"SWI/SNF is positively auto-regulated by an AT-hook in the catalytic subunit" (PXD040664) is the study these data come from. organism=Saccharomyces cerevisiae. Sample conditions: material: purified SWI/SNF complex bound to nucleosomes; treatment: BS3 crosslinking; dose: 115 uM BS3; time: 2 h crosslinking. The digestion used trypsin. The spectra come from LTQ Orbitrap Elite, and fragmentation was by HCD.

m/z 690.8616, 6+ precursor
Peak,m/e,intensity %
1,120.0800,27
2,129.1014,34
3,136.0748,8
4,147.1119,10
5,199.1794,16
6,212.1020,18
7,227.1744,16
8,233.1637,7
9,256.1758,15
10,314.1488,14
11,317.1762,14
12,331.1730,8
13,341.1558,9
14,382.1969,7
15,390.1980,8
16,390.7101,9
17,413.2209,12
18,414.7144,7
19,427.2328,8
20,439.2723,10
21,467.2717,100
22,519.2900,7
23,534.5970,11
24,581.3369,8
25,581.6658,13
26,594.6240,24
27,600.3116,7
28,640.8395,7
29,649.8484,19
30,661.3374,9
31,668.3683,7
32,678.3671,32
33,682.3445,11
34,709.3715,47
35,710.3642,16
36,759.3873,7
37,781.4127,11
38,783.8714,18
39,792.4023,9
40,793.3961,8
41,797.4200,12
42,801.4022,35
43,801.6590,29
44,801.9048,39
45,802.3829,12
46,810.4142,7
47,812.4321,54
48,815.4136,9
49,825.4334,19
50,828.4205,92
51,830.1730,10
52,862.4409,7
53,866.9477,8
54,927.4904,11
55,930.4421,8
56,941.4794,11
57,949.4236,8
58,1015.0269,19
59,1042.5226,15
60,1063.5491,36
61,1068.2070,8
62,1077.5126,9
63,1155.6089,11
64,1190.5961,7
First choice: RVPNPNFLGNC[Carbamidomethyl]NIKDFKPPYIYSHVNKVPQNVAGDK
Confidence: 90%
Other possibilities: -
Modifications: carbamidomethylation on C11; Molecular formula: C187H287N53O52S; Mass error: +2.3 ppm; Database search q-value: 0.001
Fragment ions:
120.0800,b2-NH3^2
129.1014,y1-H2O
136.0748,Y immonium
147.1119,y1
212.1020,internal PN
256.1758,b2
331.1730,b6-NH3^2
390.1980,y4
413.2209,b7^2
414.7144,y8^2
467.2717,b4
519.2900,y10-H2O^2
661.3374,b6-NH3
678.3671,b6
709.3715,y19^3
810.4142,y8-H2O
825.4334,b7
828.4205,y8
927.4904,y9
1015.0269,y18^2
1063.5491,y19^2
1068.2070,y28^3